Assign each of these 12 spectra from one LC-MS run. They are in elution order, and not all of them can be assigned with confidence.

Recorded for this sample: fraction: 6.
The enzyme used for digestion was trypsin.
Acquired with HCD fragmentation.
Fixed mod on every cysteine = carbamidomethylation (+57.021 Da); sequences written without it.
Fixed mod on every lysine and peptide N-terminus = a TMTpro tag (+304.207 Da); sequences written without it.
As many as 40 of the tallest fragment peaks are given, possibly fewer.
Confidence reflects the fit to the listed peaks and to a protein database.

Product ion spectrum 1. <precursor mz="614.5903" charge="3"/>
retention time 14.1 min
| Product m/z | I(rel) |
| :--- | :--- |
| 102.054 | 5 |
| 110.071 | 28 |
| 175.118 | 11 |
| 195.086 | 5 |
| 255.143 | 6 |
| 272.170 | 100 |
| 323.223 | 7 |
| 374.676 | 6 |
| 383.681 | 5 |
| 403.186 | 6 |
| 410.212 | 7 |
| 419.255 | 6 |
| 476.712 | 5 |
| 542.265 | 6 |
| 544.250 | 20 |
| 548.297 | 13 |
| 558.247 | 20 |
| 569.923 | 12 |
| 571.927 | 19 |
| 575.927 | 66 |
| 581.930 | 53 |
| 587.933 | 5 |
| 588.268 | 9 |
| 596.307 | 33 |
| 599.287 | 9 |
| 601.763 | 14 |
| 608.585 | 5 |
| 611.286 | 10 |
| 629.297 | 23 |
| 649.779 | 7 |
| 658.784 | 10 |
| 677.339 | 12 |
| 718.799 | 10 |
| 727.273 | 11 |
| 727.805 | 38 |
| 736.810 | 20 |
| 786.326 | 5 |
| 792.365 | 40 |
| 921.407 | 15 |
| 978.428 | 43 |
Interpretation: NEEDEGHSNSS[+79.9663]PR
Estimated probability: 95%
Also possible: nothing close
Modifications: phosphorylation on S11
Intensity explained: 64%
Order not shown by the fragments: S10-S11
Interpreted peaks: 175.118 y1 | 272.170 y2 | 727.273 y6 | 419.255 b1 | 548.297 b2 | 677.339 b3 | 792.365 b4 | 921.407 b5 | 978.428 b6 | 558.247 b7++ | 601.763 b8++ | 658.784 b9++ | 255.143 y2-NH3 | 542.265 y5-H3PO4 | 629.297 y6-H3PO4 | 383.681 y7-H3PO4++ | 476.712 y9-H3PO4++ | 649.779 b9-H2O++ | 736.810 b11-H3PO4++ | 581.930 precursor-H3PO4+++ | 608.585 precursor-H2O+++ | 195.086 internal GH | 102.054 imm(E) | 110.071 imm(H)

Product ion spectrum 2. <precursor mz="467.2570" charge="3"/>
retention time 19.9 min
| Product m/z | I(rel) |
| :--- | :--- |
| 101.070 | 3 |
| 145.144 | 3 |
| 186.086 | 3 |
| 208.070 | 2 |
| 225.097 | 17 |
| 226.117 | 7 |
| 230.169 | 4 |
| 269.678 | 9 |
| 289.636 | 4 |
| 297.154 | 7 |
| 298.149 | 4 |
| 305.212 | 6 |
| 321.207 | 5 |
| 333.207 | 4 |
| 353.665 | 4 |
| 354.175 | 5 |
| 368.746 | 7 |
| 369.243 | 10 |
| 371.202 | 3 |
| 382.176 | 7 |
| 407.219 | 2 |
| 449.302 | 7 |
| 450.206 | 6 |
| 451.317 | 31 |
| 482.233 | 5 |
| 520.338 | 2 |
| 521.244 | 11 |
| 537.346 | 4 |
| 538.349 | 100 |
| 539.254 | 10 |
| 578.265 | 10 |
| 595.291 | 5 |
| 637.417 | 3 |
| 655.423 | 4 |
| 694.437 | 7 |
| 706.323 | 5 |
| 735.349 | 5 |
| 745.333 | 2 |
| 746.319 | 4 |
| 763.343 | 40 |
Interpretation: ASY[+79.9663]GVSK
Estimated probability: 80%
Also possible: AS[+79.9663]YGVSK (5%)
The doubt is over which residue is modified.
Interpreted peaks (top candidate): 451.317 y1 | 538.349 y2 | 269.678 y2++ | 637.417 y3 | 694.437 y4 | 520.338 y2-H2O | 305.212 tag ion

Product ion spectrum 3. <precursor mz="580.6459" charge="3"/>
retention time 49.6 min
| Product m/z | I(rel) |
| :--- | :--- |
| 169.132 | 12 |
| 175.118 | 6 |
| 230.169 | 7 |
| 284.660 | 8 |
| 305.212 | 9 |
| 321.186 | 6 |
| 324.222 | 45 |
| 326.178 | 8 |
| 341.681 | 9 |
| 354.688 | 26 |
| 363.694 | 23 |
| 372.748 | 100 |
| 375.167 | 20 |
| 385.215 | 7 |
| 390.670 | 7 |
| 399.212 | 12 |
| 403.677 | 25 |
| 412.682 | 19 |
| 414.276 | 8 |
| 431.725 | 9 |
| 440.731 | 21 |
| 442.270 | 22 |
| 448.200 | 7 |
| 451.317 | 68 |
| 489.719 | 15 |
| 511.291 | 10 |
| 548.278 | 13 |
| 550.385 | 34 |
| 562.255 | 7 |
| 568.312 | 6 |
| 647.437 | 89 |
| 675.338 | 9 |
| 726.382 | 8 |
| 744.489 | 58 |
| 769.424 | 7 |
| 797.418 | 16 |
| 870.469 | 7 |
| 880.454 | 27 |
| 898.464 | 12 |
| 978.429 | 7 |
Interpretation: HS[+79.9663]GTGATPPVK
Estimated probability: 95%
Also possible: nothing close
Modifications: phosphorylation on S2
Intensity explained: 78%
Order not shown by the fragments: S2-G5
Interpreted peaks: 451.317 y1 | 550.385 y2 | 647.437 y3 | 324.222 y3++ | 744.489 y4 | 372.748 y4++ | 442.270 b1 | 412.682 b5++ | 448.200 b6++ | 511.291 b2-H3PO4 | 568.312 b3-H3PO4 | 284.660 b3-H3PO4++ | 375.167 b4-H2O++ | 726.382 b5-H3PO4 | 363.694 b5-H3PO4++ | 403.677 b5-H2O++ | 797.418 b6-H3PO4 | 399.212 b6-H3PO4++ | 898.464 b7-H3PO4 | 978.429 b7-H2O | 489.719 b7-H2O++ | 414.276 a1 | 870.469 precursor++ | 305.212 tag ion

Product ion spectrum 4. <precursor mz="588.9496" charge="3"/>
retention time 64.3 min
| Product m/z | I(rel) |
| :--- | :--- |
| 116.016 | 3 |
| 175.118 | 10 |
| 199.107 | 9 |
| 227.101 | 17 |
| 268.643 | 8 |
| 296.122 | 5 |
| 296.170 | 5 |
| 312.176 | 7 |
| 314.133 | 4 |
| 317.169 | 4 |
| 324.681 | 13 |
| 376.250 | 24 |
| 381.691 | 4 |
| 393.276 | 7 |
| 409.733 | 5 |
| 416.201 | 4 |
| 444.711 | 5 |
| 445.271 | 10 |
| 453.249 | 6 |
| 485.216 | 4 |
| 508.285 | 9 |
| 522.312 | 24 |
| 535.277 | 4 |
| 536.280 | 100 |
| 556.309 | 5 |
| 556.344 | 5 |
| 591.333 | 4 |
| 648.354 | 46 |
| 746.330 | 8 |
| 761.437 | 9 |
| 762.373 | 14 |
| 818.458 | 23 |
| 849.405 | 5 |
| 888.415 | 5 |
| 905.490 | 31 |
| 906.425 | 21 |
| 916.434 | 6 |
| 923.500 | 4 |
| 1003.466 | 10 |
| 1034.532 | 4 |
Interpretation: ACPESGLGS[+79.9663]PLHR
Estimated probability: 99%
Also possible: nothing close
Modifications: phosphorylation on S9
Intensity explained: 87%
Order not shown by the fragments: P3-E4, G8-S9, P10-L11
Interpreted peaks: 175.118 y1 | 312.176 y2 | 522.312 y4 | 746.330 y6 | 916.434 y8 | 1003.466 y9 | 376.250 b1 | 536.280 b2 | 762.373 b4 | 849.405 b5 | 906.425 b6 | 591.333 y5-H3PO4 | 296.170 y5-H3PO4++ | 648.354 y6-H3PO4 | 324.681 y6-H3PO4++ | 761.437 y7-H3PO4 | 818.458 y8-H3PO4 | 409.733 y8-H3PO4++ | 905.490 y9-H3PO4 | 453.249 y9-H3PO4++ | 1034.532 y10-H3PO4 | 888.415 b6-H2O | 508.285 a2 | 199.107 internal PE-CO | 227.101 internal PE | 296.122 internal PES-H2O | 314.133 internal PES

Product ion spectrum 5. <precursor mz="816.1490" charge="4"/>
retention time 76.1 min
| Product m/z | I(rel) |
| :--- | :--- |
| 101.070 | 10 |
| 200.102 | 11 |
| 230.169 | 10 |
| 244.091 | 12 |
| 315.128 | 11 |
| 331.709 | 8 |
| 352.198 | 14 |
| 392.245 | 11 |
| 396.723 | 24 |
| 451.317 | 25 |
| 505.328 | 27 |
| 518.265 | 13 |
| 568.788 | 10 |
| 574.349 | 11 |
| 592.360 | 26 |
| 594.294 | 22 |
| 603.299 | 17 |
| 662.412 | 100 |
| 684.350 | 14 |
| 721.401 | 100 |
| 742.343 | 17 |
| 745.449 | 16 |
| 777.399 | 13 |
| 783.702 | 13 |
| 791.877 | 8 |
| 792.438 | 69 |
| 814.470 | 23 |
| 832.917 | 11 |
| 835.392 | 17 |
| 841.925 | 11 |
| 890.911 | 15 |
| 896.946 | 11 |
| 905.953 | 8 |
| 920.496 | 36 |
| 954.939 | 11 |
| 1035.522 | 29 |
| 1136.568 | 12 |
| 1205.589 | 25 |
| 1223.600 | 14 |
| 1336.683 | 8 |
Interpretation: SLSEAQDTSLQQSVSQNHSST[+79.9663]PNK
Estimated probability: 85%
Also possible: SLSEAQDTSLQQSVSQNHS[+79.9663]STPNK (5%)
The doubt is over which residue is modified.
Modifications: phosphorylation on T21
Intensity explained: 75%
Order not shown by the fragments: S15-T21, P22-N23
Interpreted peaks (top candidate): 451.317 y1 | 662.412 y3 | 331.709 y3++ | 742.343 y10++ | 791.877 y11++ | 835.392 y12++ | 392.245 b1 | 505.328 b2 | 592.360 b3 | 721.401 b4 | 792.438 b5 | 920.496 b6 | 1035.522 b7 | 1136.568 b8 | 1223.600 b9 | 1336.683 b10 | 745.449 y4-H3PO4 | 890.911 y13-NH3++ | 954.939 y14-NH3++ | 574.349 b3-H2O | 1205.589 b9-H2O | 200.102 internal AQ | 244.091 internal QD | 315.128 internal AQD | 101.070 imm(Q)

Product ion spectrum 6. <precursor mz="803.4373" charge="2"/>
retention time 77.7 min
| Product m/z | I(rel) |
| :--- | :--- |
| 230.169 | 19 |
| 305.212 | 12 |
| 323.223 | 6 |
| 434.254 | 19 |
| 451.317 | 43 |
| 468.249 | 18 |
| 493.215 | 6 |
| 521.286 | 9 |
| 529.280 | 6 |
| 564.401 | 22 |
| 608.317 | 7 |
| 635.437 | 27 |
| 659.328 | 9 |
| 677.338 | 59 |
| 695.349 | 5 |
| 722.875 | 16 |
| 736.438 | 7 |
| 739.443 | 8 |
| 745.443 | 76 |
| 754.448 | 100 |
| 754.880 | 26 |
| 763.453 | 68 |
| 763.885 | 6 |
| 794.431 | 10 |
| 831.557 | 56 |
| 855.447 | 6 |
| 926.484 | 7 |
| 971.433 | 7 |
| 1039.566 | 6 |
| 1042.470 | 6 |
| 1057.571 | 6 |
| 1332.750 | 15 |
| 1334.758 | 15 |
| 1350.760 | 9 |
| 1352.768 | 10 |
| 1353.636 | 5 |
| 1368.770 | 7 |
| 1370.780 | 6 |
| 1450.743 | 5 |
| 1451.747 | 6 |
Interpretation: ESSS[+79.9663]PVALK
Estimated probability: 98%
Also possible: nothing close
Modifications: phosphorylation on S4
Intensity explained: 51%
Order not shown by the fragments: P5-V6
Interpreted peaks: 451.317 y1 | 564.401 y2 | 635.437 y3 | 831.557 y5 | 434.254 b1 | 521.286 b2 | 608.317 b3 | 971.433 b6 | 1042.470 b7 | 677.338 b4-H3PO4 | 1057.571 b8-H3PO4 | 754.448 precursor-H3PO4++ | 794.431 precursor-H2O++ | 305.212 tag ion

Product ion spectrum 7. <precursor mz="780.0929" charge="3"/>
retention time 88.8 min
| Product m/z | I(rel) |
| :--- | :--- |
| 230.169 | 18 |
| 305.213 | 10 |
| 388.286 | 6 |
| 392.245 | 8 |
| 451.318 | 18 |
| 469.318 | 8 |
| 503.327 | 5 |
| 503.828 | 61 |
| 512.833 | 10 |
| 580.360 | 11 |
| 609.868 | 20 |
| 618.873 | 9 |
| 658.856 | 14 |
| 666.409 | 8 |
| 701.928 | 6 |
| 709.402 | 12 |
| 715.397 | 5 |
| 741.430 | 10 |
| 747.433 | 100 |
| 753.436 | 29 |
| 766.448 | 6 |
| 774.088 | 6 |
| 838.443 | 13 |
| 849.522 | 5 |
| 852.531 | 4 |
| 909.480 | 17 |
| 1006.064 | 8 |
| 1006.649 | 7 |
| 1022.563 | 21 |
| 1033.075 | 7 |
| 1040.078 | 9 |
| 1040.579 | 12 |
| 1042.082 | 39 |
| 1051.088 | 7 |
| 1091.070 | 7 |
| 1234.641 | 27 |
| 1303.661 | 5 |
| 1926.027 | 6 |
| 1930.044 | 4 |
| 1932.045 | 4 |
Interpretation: SLKS[+79.9663]PDLAEEEK
Estimated probability: 99%
Also possible: nothing close
Modifications: phosphorylation on S4
Intensity explained: 66%
Order not shown by the fragments: L2-K3, P5-D6
Interpreted peaks: 451.318 y1 | 580.360 y2 | 709.402 y3 | 838.443 y4 | 909.480 y5 | 1022.563 y6 | 1234.641 y8 | 392.245 b1 | 469.318 b3++ | 658.856 b6++ | 715.397 b7++ | 1303.661 y9-H3PO4 | 1006.649 b4-H3PO4 | 503.828 b4-H3PO4++ | 609.868 b6-H3PO4++ | 666.409 b7-H3PO4++ | 701.928 b8-H3PO4++ | 766.448 b9-H3PO4++ | 747.433 precursor-H3PO4+++ | 774.088 precursor-H2O+++ | 305.213 tag ion

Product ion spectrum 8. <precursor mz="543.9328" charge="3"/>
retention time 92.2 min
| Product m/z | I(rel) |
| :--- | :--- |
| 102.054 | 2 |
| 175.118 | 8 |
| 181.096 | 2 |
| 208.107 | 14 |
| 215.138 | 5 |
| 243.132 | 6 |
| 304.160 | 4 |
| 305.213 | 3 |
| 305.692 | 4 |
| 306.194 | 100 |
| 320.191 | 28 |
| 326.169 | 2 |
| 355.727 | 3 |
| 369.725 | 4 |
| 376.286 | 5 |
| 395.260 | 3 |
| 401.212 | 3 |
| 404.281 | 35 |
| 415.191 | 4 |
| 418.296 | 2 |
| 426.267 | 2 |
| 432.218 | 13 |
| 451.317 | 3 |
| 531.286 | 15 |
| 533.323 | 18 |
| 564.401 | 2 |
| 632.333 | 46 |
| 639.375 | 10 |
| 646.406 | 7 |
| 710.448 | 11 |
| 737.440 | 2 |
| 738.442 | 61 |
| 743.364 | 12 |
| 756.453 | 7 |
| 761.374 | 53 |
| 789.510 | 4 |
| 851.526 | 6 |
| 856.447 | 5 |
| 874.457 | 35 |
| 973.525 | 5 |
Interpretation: LDIPTGM[+15.9949]T[+79.9663]PER
Estimated probability: 45%
Also possible: LDIPT[+79.9663]GM[+15.9949]TPER (15%); something unlisted (40%)
The doubt is over which residue is modified.
Interpreted peaks (top candidate): 175.118 y1 | 304.160 y2 | 401.212 y3 | 418.296 b1 | 533.323 b2 | 646.406 b3 | 102.054 imm(E) | 305.213 tag ion

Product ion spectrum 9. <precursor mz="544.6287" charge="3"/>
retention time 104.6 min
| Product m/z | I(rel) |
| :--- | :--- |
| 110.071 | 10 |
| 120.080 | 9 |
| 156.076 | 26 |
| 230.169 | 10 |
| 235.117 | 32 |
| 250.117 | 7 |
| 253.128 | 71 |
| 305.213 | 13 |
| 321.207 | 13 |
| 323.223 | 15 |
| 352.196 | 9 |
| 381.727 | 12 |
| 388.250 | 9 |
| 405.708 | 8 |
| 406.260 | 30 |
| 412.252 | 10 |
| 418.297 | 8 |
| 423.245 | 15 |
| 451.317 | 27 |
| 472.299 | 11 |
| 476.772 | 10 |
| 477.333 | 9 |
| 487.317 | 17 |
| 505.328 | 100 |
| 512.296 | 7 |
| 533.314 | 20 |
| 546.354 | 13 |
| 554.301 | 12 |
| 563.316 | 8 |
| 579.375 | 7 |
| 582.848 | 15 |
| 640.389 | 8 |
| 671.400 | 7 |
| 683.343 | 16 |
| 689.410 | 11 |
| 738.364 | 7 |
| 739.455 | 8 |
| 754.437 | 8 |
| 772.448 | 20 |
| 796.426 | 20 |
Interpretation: TVPST[+79.9663]PTLVVPH
Estimated probability: 90%
Also possible: nothing close
Modifications: phosphorylation on T5
Intensity explained: 57%
Termini: one end was not made by the enzyme
Order not shown by the fragments: P3-S4, P6-V9
Interpreted peaks: 156.076 y1 | 253.128 y2 | 352.196 y3 | 381.727 y7++ | 406.260 b1 | 505.328 b2 | 689.410 b4 | 235.117 y2-H2O | 423.245 y8-H3PO4++ | 487.317 b2-H2O | 671.400 b4-H2O | 772.448 b5-H3PO4 | 477.333 a2 | 110.071 imm(H) | 305.213 tag ion

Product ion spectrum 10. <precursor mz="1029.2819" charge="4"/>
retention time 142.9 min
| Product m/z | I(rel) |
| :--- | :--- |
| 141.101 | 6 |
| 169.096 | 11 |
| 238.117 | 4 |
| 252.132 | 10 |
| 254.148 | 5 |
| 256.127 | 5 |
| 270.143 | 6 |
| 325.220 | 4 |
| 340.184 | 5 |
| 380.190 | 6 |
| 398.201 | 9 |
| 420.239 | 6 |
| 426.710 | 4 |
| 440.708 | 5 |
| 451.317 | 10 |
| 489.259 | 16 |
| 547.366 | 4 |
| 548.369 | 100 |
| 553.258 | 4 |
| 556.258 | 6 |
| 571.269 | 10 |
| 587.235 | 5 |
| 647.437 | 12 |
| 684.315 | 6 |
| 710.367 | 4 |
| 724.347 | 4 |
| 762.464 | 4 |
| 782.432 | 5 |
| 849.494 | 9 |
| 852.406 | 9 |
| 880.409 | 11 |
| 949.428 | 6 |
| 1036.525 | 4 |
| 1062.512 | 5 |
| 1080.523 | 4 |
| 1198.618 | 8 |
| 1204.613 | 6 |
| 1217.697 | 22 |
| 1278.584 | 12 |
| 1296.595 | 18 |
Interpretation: DS[+79.9663]PPVSLSEPATQPAPLETDQPVGVPASLSDVPK
Estimated probability: 90%
Also possible: nothing close
Modifications: phosphorylation on S2
Intensity explained: 87%
Order not shown by the fragments: P3-V5, S6-L7, S8-E9, P10-V25, P26-L29
Interpreted peaks: 451.317 y1 | 548.369 y2 | 647.437 y3 | 762.464 y4 | 849.494 y5 | 1217.697 y9 | 420.239 b1 | 587.235 b2 | 880.409 b5 | 1080.523 b7 | 1296.595 b9 | 489.259 b2-H3PO4 | 782.432 b5-H3PO4 | 949.428 b6-H2O | 1062.512 b7-H2O | 1198.618 b9-H3PO4 | 1278.584 b9-H2O | 141.101 internal PA-CO | 169.096 internal PA | 238.117 internal PAS-H2O | 252.132 internal PAT-H2O | 254.148 internal PVG | 256.127 internal PAS | 270.143 internal PAT | 340.184 internal PLE | 398.201 internal PATQ | 556.258 internal PLETD | 571.269 internal PASLSD | 684.315 internal PLETDQ

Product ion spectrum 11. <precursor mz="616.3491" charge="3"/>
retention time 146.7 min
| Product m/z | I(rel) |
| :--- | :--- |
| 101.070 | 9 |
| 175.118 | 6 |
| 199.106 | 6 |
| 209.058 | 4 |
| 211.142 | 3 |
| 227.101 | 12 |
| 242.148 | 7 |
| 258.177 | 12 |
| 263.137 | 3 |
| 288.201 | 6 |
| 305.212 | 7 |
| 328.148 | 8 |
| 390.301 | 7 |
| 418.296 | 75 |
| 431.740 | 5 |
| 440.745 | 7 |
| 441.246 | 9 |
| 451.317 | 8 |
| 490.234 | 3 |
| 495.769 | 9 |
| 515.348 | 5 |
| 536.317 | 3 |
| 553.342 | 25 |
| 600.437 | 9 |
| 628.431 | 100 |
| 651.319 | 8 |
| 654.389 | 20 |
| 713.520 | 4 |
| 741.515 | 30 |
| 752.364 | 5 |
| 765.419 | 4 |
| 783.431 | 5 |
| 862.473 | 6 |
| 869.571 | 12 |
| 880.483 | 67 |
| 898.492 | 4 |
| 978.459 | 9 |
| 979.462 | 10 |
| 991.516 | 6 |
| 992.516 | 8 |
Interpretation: LPLLQPETPVS[+79.9663]LR
Estimated probability: 98%
Also possible: nothing close
Modifications: phosphorylation on S11
Intensity explained: 85%
Order not shown by the fragments: P6-E7, P9-S11
Interpreted peaks: 175.118 y1 | 288.201 y2 | 651.319 y5 | 752.364 y6 | 978.459 y8 | 418.296 b1 | 515.348 b2 | 628.431 b3 | 741.515 b4 | 869.571 b5 | 553.342 y5-H3PO4 | 654.389 y6-H3PO4 | 783.431 y7-H3PO4 | 880.483 y8-H3PO4 | 440.745 y8-H3PO4++ | 390.301 a1 | 600.437 a3 | 713.520 a4 | 199.106 internal TP | 211.142 internal PL | 227.101 internal PE | 242.148 internal LQ | 328.148 internal PET | 101.070 imm(Q) | 305.212 tag ion | 979.462 y8 isotope

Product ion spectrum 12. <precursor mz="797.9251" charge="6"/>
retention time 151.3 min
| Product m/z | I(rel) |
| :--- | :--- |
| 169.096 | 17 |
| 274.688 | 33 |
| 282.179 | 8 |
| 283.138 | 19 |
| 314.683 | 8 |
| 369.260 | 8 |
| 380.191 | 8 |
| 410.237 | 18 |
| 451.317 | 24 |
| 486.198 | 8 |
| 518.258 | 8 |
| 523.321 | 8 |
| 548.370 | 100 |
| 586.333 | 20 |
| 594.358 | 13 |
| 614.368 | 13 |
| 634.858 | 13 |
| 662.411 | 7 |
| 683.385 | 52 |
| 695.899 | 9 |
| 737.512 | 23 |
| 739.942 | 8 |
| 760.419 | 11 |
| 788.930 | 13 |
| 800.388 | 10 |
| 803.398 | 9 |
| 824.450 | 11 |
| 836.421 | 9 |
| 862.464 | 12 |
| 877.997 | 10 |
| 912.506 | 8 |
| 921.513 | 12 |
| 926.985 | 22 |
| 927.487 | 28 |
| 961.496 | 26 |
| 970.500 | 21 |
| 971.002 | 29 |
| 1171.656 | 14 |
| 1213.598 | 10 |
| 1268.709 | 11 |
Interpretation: KPS[+79.9663]LLYEGFESPTM[+15.9949]ASVPALQLAPANPPPPEVSNPK
Estimated probability: 85%
Also possible: something unlisted (15%)
Modifications: phosphorylation on S3 and oxidation on M14
Intensity explained: 92%
Order not shown by the fragments: P2-L5, P12-A23, P24-N26, P29-S33
Interpreted peaks: 451.317 y1 | 548.370 y2 | 274.688 y2++ | 662.411 y3 | 1171.656 y8 | 586.333 y8++ | 1268.709 y9 | 634.858 y9++ | 683.385 y10++ | 824.450 y13++ | 737.512 b1 | 369.260 b1++ | 614.368 b5++ | 695.899 b6++ | 760.419 b7++ | 788.930 b8++ | 862.464 b9++ | 926.985 b10++ | 970.500 b11++ | 739.942 b8-H3PO4++ | 877.997 b10-H3PO4++ | 921.513 b11-H3PO4++ | 961.496 b11-H2O++ | 1213.598 b16-NH3++ | 169.096 internal PA | 282.179 internal PAL | 283.138 internal PAN | 380.191 internal PANP | 410.237 internal PALQ | 518.258 internal PPPPE | 523.321 internal PALQL | 594.358 internal PALQLA | 927.487 b10++ isotope | 971.002 b11++ isotope